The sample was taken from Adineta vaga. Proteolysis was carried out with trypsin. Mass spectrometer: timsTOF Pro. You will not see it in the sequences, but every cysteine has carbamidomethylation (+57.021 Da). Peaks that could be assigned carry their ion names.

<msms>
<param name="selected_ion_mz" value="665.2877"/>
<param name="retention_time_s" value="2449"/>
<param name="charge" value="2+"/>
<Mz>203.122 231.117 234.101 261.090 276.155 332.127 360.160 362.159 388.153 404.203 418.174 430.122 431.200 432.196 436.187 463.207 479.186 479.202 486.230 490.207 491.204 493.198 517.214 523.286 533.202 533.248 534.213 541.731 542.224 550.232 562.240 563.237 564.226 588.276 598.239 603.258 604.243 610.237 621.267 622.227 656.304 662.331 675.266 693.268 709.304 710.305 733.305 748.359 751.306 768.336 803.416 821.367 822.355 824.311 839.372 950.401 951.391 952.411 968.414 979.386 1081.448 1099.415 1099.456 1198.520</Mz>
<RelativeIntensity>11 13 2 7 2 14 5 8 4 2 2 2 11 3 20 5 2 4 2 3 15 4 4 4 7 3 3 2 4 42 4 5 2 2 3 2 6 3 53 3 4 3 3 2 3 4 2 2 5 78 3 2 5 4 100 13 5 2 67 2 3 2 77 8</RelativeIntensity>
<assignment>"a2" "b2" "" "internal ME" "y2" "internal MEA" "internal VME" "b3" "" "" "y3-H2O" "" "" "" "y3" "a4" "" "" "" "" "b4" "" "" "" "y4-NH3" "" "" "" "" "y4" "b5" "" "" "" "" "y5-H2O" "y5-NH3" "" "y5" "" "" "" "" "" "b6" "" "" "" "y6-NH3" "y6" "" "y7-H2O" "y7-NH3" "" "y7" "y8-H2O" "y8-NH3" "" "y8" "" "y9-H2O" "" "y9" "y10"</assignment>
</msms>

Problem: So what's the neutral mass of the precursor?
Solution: 1328.561 Da, found by subtracting 1.00728 from the m/z and multiplying the difference by 2.

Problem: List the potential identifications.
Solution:
- MVMEAFANCEK (0.99)

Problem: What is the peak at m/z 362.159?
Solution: The peak at m/z 362.159 is b3: the first 3 residues (MVM), charge 1+.

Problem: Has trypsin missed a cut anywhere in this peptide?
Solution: None present.